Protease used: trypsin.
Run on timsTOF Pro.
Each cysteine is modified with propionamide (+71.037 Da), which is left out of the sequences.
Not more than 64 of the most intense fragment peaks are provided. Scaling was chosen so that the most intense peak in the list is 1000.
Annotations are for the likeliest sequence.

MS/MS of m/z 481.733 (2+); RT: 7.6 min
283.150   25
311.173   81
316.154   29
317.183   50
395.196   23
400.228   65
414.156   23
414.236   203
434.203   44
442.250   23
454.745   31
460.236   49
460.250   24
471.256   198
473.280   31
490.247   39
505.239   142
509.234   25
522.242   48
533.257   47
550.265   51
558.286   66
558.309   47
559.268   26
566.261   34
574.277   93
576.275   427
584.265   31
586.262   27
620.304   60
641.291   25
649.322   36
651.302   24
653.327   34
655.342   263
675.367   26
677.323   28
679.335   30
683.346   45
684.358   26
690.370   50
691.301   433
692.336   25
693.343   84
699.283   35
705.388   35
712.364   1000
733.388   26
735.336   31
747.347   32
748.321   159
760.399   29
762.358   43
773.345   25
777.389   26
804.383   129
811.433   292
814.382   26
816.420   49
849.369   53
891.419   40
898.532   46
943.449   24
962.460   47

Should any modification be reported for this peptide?
No reportable modification.

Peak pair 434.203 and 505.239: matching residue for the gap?
The separation is 71.036, consistent with alanine (A) at residue mass 71.037.

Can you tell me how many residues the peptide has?
Residues: 10.

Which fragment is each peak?
434.20 is y4+, 505.24 is y5+, 576.28 is y6+, 691.30 is y7+, 804.38 is y8+, 891.42 is y9+, 962.46 is parent+, 316.15 is int(SLD)

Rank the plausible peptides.
  ASLDAADSGR | high

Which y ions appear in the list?
y4, y5, y6, y7, y8 and y9.